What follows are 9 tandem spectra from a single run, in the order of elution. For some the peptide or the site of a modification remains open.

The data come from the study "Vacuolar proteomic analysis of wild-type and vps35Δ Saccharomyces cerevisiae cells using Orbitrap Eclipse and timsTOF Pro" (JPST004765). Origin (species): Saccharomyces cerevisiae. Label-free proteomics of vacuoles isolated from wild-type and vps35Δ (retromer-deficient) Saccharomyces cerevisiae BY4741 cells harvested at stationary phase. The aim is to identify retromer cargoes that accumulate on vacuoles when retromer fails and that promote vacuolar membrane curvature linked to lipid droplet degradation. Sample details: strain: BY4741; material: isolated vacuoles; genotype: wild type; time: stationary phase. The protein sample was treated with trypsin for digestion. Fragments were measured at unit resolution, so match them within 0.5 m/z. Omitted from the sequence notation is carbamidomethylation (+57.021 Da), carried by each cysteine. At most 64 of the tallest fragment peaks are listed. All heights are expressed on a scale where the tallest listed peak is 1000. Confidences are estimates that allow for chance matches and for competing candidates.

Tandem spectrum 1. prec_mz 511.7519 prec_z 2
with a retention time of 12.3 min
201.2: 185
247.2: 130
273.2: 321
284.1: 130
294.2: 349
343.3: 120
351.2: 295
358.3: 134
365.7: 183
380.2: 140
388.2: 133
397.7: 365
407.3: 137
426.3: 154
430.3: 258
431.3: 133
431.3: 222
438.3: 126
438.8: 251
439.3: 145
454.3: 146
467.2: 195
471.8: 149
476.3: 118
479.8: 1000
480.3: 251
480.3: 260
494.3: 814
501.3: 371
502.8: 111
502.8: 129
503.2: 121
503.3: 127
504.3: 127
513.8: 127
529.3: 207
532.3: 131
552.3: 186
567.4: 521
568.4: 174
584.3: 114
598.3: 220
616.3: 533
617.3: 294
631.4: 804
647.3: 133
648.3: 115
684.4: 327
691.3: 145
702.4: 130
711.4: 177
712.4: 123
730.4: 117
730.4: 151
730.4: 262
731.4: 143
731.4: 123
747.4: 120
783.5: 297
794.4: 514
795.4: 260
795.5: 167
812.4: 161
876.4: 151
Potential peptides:
#1 DLYHSLM[+15.9949]K (0.99)
Assignments:
201.2: 185 <a2>
247.2: 130 <?>
273.2: 321 <?>
284.1: 130 <?>
294.2: 349 <y2>
343.3: 120 <?>
351.2: 295 <?>
358.3: 134 <?>
365.7: 183 <?>
380.2: 140 <?>
388.2: 133 <?>
397.7: 365 <y6++>
407.3: 137 <y3>
426.3: 154 <?>
430.3: 258 <?>
431.3: 133 <?>
431.3: 222 <?>
438.3: 126 <?>
438.8: 251 <?>
439.3: 145 <?>
454.3: 146 <y7++>
467.2: 195 <?>
471.8: 149 <?>
476.3: 118 <y4-H2O>
479.8: 1000 <?>
480.3: 251 <?>
480.3: 260 <?>
494.3: 814 <y4>
501.3: 371 <?>
502.8: 111 <?>
502.8: 129 <prec-H2O++>
503.2: 121 <?>
503.3: 127 <?>
504.3: 127 <?>
513.8: 127 <?>
529.3: 207 <b4>
532.3: 131 <?>
552.3: 186 <?>
567.4: 521 <?>
568.4: 174 <?>
584.3: 114 <?>
598.3: 220 <b5-H2O>
616.3: 533 <b5>
617.3: 294 <?>
631.4: 804 <y5>
647.3: 133 <?>
648.3: 115 <?>
684.4: 327 <?>
691.3: 145 <?>
702.4: 130 <?>
711.4: 177 <b6-H2O>
712.4: 123 <?>
730.4: 117 <?>
730.4: 151 <?>
730.4: 262 <?>
731.4: 143 <?>
731.4: 123 <?>
747.4: 120 <?>
783.5: 297 <?>
794.4: 514 <y6>
795.4: 260 <y6 isotope>
795.5: 167 <?>
812.4: 161 <?>
876.4: 151 <b7>

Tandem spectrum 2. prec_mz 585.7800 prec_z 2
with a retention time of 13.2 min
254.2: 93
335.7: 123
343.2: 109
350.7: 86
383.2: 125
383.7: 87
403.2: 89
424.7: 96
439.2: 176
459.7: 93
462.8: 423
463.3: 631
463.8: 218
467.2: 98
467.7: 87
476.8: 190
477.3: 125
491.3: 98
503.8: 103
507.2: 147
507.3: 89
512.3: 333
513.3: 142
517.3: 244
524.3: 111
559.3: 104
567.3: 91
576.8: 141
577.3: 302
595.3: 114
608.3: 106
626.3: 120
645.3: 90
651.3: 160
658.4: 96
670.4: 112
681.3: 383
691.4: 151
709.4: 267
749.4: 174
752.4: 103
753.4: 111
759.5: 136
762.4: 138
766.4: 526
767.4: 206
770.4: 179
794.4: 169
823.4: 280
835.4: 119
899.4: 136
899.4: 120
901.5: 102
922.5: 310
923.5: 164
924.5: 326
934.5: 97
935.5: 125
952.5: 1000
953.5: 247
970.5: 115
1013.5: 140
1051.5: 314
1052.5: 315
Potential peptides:
#1 GTLEGHNGWVT (0.99)
Assignments:
254.2: 93 <b3-H2O>
335.7: 123 <?>
343.2: 109 <?>
350.7: 86 <?>
383.2: 125 <b4-H2O>
383.7: 87 <?>
403.2: 89 <?>
424.7: 96 <?>
439.2: 176 <?>
459.7: 93 <?>
462.8: 423 <?>
463.3: 631 <?>
463.8: 218 <?>
467.2: 98 <?>
467.7: 87 <?>
476.8: 190 <?>
477.3: 125 <?>
491.3: 98 <?>
503.8: 103 <?>
507.2: 147 <?>
507.3: 89 <?>
512.3: 333 <?>
513.3: 142 <?>
517.3: 244 <?>
524.3: 111 <?>
559.3: 104 <y5-NH3>
567.3: 91 <?>
576.8: 141 <prec-H2O++>
577.3: 302 <?>
595.3: 114 <b6>
608.3: 106 <?>
626.3: 120 <?>
645.3: 90 <?>
651.3: 160 <?>
658.4: 96 <?>
670.4: 112 <?>
681.3: 383 <?>
691.4: 151 <b7-H2O>
709.4: 267 <b7>
749.4: 174 <b8-NH3>
752.4: 103 <y7-H2O>
753.4: 111 <y7-NH3>
759.5: 136 <?>
762.4: 138 <?>
766.4: 526 <b8>
767.4: 206 <b8 isotope>
770.4: 179 <y7>
794.4: 169 <?>
823.4: 280 <?>
835.4: 119 <?>
899.4: 136 <y8>
899.4: 120 <?>
901.5: 102 <?>
922.5: 310 <?>
923.5: 164 <?>
924.5: 326 <?>
934.5: 97 <b9-H2O>
935.5: 125 <b9-NH3>
952.5: 1000 <b9>
953.5: 247 <b9 isotope>
970.5: 115 <?>
1013.5: 140 <?>
1051.5: 314 <b10>
1052.5: 315 <?>

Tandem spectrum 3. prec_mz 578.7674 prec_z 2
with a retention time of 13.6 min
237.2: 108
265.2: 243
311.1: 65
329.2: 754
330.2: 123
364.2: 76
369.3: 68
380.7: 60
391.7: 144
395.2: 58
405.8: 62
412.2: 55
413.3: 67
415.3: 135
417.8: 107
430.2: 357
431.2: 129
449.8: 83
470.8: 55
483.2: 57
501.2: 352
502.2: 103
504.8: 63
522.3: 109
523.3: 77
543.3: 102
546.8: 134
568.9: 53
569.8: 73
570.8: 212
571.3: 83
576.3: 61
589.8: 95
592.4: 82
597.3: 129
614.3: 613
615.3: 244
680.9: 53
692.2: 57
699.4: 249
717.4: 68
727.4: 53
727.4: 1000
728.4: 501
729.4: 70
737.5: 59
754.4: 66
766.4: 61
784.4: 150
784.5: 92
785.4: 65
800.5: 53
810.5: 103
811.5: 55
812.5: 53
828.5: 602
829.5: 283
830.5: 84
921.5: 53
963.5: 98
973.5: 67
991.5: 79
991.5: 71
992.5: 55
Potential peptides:
#1 DRNDLITYM[+15.9949] (0.99)
Assignments:
237.2: 108 <?>
265.2: 243 <?>
311.1: 65 <y2-H2O>
329.2: 754 <y2>
330.2: 123 <?>
364.2: 76 <?>
369.3: 68 <b3-NH3>
380.7: 60 <?>
391.7: 144 <?>
395.2: 58 <?>
405.8: 62 <?>
412.2: 55 <y3-H2O>
413.3: 67 <?>
415.3: 135 <?>
417.8: 107 <?>
430.2: 357 <y3>
431.2: 129 <y3 isotope>
449.8: 83 <?>
470.8: 55 <?>
483.2: 57 <b4-H2O>
501.2: 352 <b4>
502.2: 103 <b4 isotope>
504.8: 63 <?>
522.3: 109 <?>
523.3: 77 <?>
543.3: 102 <y4>
546.8: 134 <?>
568.9: 53 <?>
569.8: 73 <prec-H2O++>
570.8: 212 <?>
571.3: 83 <?>
576.3: 61 <?>
589.8: 95 <?>
592.4: 82 <?>
597.3: 129 <b5-NH3>
614.3: 613 <b5>
615.3: 244 <b5 isotope>
680.9: 53 <?>
692.2: 57 <?>
699.4: 249 <a6>
717.4: 68 <?>
727.4: 53 <?>
727.4: 1000 <b6>
728.4: 501 <b6 isotope>
729.4: 70 <?>
737.5: 59 <?>
754.4: 66 <?>
766.4: 61 <?>
784.4: 150 <?>
784.5: 92 <?>
785.4: 65 <?>
800.5: 53 <a7>
810.5: 103 <b7-H2O>
811.5: 55 <?>
812.5: 53 <?>
828.5: 602 <b7>
829.5: 283 <b7 isotope>
830.5: 84 <?>
921.5: 53 <?>
963.5: 98 <a8>
973.5: 67 <b8-H2O>
991.5: 79 <b8>
991.5: 71 <?>
992.5: 55 <?>

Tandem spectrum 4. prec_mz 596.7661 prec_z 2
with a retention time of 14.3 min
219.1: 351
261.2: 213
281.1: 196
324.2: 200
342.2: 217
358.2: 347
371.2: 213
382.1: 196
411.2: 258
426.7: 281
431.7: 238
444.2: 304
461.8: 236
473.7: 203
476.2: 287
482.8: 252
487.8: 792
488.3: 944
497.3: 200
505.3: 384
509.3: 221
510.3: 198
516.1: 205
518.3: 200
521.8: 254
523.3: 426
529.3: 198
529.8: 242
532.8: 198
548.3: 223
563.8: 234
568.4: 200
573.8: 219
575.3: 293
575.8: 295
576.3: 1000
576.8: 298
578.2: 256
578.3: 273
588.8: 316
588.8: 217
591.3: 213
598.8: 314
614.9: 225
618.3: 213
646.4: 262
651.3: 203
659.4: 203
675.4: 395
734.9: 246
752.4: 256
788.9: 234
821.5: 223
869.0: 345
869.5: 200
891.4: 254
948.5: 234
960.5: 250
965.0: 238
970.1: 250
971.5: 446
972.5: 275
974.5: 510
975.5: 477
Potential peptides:
#1 LGYHFGPSDAE (0.50)
#2 something unlisted (0.50)
Assignments:
219.1: 351 <y2>
261.2: 213 <?>
281.1: 196 <?>
324.2: 200 <?>
342.2: 217 <?>
358.2: 347 <?>
371.2: 213 <?>
382.1: 196 <?>
411.2: 258 <?>
426.7: 281 <?>
431.7: 238 <?>
444.2: 304 <?>
461.8: 236 <?>
473.7: 203 <?>
476.2: 287 <?>
482.8: 252 <?>
487.8: 792 <b9++>
488.3: 944 <?>
497.3: 200 <?>
505.3: 384 <?>
509.3: 221 <?>
510.3: 198 <?>
516.1: 205 <?>
518.3: 200 <y5>
521.8: 254 <?>
523.3: 426 <b10++>
529.3: 198 <?>
529.8: 242 <?>
532.8: 198 <?>
548.3: 223 <?>
563.8: 234 <?>
568.4: 200 <?>
573.8: 219 <?>
575.3: 293 <y6>
575.8: 295 <?>
576.3: 1000 <?>
576.8: 298 <?>
578.2: 256 <?>
578.3: 273 <?>
588.8: 316 <?>
588.8: 217 <?>
591.3: 213 <?>
598.8: 314 <?>
614.9: 225 <?>
618.3: 213 <b5>
646.4: 262 <?>
651.3: 203 <?>
659.4: 203 <?>
675.4: 395 <b6>
734.9: 246 <?>
752.4: 256 <?>
788.9: 234 <?>
821.5: 223 <?>
869.0: 345 <?>
869.5: 200 <?>
891.4: 254 <?>
948.5: 234 <?>
960.5: 250 <?>
965.0: 238 <?>
970.1: 250 <?>
971.5: 446 <?>
972.5: 275 <?>
974.5: 510 <b9>
975.5: 477 <?>

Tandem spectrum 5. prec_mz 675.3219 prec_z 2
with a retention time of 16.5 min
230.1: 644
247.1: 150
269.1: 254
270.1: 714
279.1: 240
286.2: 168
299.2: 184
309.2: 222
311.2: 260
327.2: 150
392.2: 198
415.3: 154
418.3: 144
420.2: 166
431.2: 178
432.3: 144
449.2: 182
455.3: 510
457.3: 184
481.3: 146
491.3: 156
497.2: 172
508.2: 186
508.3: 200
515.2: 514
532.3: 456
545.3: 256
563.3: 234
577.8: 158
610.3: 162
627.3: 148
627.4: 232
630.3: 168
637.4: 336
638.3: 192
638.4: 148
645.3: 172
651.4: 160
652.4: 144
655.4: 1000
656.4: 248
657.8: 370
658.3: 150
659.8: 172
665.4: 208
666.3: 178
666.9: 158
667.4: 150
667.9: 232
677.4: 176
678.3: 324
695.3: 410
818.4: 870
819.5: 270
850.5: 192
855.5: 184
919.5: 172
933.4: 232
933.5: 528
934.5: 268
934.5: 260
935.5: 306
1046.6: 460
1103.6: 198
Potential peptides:
#1 KYYSIYDLGNN (0.99)
Assignments:
230.1: 644 <y2-NH3>
247.1: 150 <y2>
269.1: 254 <?>
270.1: 714 <?>
279.1: 240 <?>
286.2: 168 <y3-H2O>
299.2: 184 <?>
309.2: 222 <?>
311.2: 260 <?>
327.2: 150 <?>
392.2: 198 <?>
415.3: 154 <?>
418.3: 144 <?>
420.2: 166 <?>
431.2: 178 <?>
432.3: 144 <?>
449.2: 182 <?>
455.3: 510 <b3>
457.3: 184 <?>
481.3: 146 <?>
491.3: 156 <?>
497.2: 172 <?>
508.2: 186 <?>
508.3: 200 <?>
515.2: 514 <?>
532.3: 456 <y5>
545.3: 256 <?>
563.3: 234 <?>
577.8: 158 <?>
610.3: 162 <?>
627.3: 148 <?>
627.4: 232 <a5>
630.3: 168 <?>
637.4: 336 <b5-H2O>
638.3: 192 <?>
638.4: 148 <?>
645.3: 172 <?>
651.4: 160 <?>
652.4: 144 <?>
655.4: 1000 <b5>
656.4: 248 <b5 isotope>
657.8: 370 <?>
658.3: 150 <?>
659.8: 172 <?>
665.4: 208 <?>
666.3: 178 <?>
666.9: 158 <?>
667.4: 150 <?>
667.9: 232 <?>
677.4: 176 <?>
678.3: 324 <y6-NH3>
695.3: 410 <y6>
818.4: 870 <b6>
819.5: 270 <b6 isotope>
850.5: 192 <?>
855.5: 184 <?>
919.5: 172 <?>
933.4: 232 <?>
933.5: 528 <b7>
934.5: 268 <b7 isotope>
934.5: 260 <?>
935.5: 306 <?>
1046.6: 460 <b8>
1103.6: 198 <b9>

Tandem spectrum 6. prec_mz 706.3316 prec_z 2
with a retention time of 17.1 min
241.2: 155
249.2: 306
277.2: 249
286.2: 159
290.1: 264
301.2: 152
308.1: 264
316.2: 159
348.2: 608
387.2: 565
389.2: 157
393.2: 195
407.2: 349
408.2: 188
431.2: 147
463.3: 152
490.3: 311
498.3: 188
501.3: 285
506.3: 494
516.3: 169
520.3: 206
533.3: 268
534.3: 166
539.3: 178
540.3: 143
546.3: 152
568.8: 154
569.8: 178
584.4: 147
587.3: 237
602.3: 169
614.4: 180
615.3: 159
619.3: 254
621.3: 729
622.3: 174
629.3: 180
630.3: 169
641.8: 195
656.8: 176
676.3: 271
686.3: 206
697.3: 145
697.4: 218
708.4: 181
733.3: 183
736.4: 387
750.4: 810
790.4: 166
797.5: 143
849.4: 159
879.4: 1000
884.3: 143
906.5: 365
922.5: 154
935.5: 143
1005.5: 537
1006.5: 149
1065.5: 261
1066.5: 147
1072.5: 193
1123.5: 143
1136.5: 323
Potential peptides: not identified

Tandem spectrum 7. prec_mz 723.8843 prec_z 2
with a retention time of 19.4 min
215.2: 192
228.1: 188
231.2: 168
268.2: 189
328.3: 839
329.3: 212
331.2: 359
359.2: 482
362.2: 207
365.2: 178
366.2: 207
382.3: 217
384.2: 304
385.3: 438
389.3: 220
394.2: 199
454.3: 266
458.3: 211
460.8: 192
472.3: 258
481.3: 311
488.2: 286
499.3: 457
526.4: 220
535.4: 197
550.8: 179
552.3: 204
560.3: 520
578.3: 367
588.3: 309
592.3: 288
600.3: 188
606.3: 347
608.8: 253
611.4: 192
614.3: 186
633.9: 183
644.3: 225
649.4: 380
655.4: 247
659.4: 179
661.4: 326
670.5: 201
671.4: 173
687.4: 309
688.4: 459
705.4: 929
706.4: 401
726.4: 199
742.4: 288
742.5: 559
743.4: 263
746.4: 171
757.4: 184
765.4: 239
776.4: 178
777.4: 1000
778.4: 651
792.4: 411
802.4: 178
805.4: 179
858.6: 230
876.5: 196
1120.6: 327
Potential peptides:
#1 LNYNTVSGVNGPLV (0.99)
Assignments:
215.2: 192 <?>
228.1: 188 <b2>
231.2: 168 <y2>
268.2: 189 <?>
328.3: 839 <y3>
329.3: 212 <?>
331.2: 359 <?>
359.2: 482 <?>
362.2: 207 <?>
365.2: 178 <?>
366.2: 207 <?>
382.3: 217 <?>
384.2: 304 <?>
385.3: 438 <y4>
389.3: 220 <?>
394.2: 199 <?>
454.3: 266 <?>
458.3: 211 <?>
460.8: 192 <?>
472.3: 258 <?>
481.3: 311 <y5-H2O>
488.2: 286 <b4-NH3>
499.3: 457 <y5>
526.4: 220 <?>
535.4: 197 <?>
550.8: 179 <?>
552.3: 204 <?>
560.3: 520 <?>
578.3: 367 <a5>
588.3: 309 <b5-H2O>
592.3: 288 <?>
600.3: 188 <?>
606.3: 347 <b5>
608.8: 253 <?>
611.4: 192 <?>
614.3: 186 <?>
633.9: 183 <?>
644.3: 225 <?>
649.4: 380 <?>
655.4: 247 <y7>
659.4: 179 <?>
661.4: 326 <?>
670.5: 201 <?>
671.4: 173 <?>
687.4: 309 <b6-H2O>
688.4: 459 <b6-NH3>
705.4: 929 <b6>
706.4: 401 <b6 isotope>
726.4: 199 <?>
742.4: 288 <?>
742.5: 559 <y8>
743.4: 263 <y8 isotope>
746.4: 171 <?>
757.4: 184 <?>
765.4: 239 <?>
776.4: 178 <?>
777.4: 1000 <?>
778.4: 651 <?>
792.4: 411 <b7>
802.4: 178 <?>
805.4: 179 <?>
858.6: 230 <?>
876.5: 196 <?>
1120.6: 327 <?>

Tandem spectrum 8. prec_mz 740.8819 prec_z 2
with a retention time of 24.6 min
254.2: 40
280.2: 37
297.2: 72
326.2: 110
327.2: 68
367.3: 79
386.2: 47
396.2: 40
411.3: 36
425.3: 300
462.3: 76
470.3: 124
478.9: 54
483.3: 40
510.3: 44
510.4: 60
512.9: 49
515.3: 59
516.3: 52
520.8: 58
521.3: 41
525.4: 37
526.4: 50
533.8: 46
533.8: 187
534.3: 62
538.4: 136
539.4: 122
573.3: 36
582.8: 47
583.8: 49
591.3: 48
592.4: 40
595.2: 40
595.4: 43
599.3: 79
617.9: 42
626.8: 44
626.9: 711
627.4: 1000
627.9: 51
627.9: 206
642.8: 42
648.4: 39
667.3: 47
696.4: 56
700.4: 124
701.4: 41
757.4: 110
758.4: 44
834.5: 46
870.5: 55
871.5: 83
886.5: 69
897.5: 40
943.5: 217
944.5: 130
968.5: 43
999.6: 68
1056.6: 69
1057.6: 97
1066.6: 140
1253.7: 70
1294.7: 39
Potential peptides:
#1 DLPVLGWTHFQPA (0.99)
Assignments:
254.2: 40 <?>
280.2: 37 <?>
297.2: 72 <y3-H2O>
326.2: 110 <b3>
327.2: 68 <?>
367.3: 79 <?>
386.2: 47 <?>
396.2: 40 <?>
411.3: 36 <?>
425.3: 300 <b4>
462.3: 76 <y4>
470.3: 124 <?>
478.9: 54 <?>
483.3: 40 <?>
510.3: 44 <?>
510.4: 60 <a5>
512.9: 49 <?>
515.3: 59 <?>
516.3: 52 <?>
520.8: 58 <?>
521.3: 41 <?>
525.4: 37 <?>
526.4: 50 <?>
533.8: 46 <?>
533.8: 187 <?>
534.3: 62 <?>
538.4: 136 <b5>
539.4: 122 <?>
573.3: 36 <?>
582.8: 47 <?>
583.8: 49 <?>
591.3: 48 <?>
592.4: 40 <?>
595.2: 40 <?>
595.4: 43 <b6>
599.3: 79 <y5>
617.9: 42 <?>
626.8: 44 <?>
626.9: 711 <y11++>
627.4: 1000 <?>
627.9: 51 <?>
627.9: 206 <?>
642.8: 42 <?>
648.4: 39 <?>
667.3: 47 <?>
696.4: 56 <?>
700.4: 124 <y6>
701.4: 41 <y6 isotope>
757.4: 110 <?>
758.4: 44 <?>
834.5: 46 <?>
870.5: 55 <?>
871.5: 83 <?>
886.5: 69 <y7>
897.5: 40 <?>
943.5: 217 <y8>
944.5: 130 <y8 isotope>
968.5: 43 <?>
999.6: 68 <?>
1056.6: 69 <y9>
1057.6: 97 <?>
1066.6: 140 <?>
1253.7: 70 <?>
1294.7: 39 <b11>

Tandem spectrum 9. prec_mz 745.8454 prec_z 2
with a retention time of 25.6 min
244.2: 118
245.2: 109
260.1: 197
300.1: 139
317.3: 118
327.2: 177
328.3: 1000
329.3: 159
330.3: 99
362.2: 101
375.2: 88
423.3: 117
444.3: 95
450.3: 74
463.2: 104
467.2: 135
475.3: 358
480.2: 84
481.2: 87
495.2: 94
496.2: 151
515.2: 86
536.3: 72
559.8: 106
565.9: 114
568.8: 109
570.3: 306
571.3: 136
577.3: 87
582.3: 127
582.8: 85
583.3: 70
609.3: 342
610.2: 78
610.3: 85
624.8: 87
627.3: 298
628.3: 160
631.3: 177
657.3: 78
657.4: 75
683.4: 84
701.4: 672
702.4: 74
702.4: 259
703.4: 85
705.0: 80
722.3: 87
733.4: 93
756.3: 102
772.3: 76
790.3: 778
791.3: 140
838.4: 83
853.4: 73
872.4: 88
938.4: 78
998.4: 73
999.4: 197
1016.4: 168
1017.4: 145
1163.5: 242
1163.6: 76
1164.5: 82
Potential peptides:
#1 FYDSNYPEFPVL (0.90)
Assignments:
244.2: 118 <?>
245.2: 109 <?>
260.1: 197 <?>
300.1: 139 <?>
317.3: 118 <?>
327.2: 177 <?>
328.3: 1000 <y3>
329.3: 159 <?>
330.3: 99 <?>
362.2: 101 <?>
375.2: 88 <?>
423.3: 117 <?>
444.3: 95 <?>
450.3: 74 <?>
463.2: 104 <?>
467.2: 135 <?>
475.3: 358 <y4>
480.2: 84 <?>
481.2: 87 <?>
495.2: 94 <b4-H2O>
496.2: 151 <?>
515.2: 86 <?>
536.3: 72 <?>
559.8: 106 <?>
565.9: 114 <?>
568.8: 109 <?>
570.3: 306 <?>
571.3: 136 <?>
577.3: 87 <?>
582.3: 127 <?>
582.8: 85 <?>
583.3: 70 <?>
609.3: 342 <b5-H2O>
610.2: 78 <?>
610.3: 85 <?>
624.8: 87 <?>
627.3: 298 <b5>
628.3: 160 <b5 isotope>
631.3: 177 <?>
657.3: 78 <?>
657.4: 75 <?>
683.4: 84 <y6-H2O>
701.4: 672 <y6>
702.4: 74 <y6 isotope>
702.4: 259 <?>
703.4: 85 <?>
705.0: 80 <?>
722.3: 87 <?>
733.4: 93 <?>
756.3: 102 <?>
772.3: 76 <b6-H2O>
790.3: 778 <b6>
791.3: 140 <b6 isotope>
838.4: 83 <?>
853.4: 73 <?>
872.4: 88 <?>
938.4: 78 <?>
998.4: 73 <b8-H2O>
999.4: 197 <b8-NH3>
1016.4: 168 <b8>
1017.4: 145 <?>
1163.5: 242 <b9>
1163.6: 76 <?>
1164.5: 82 <?>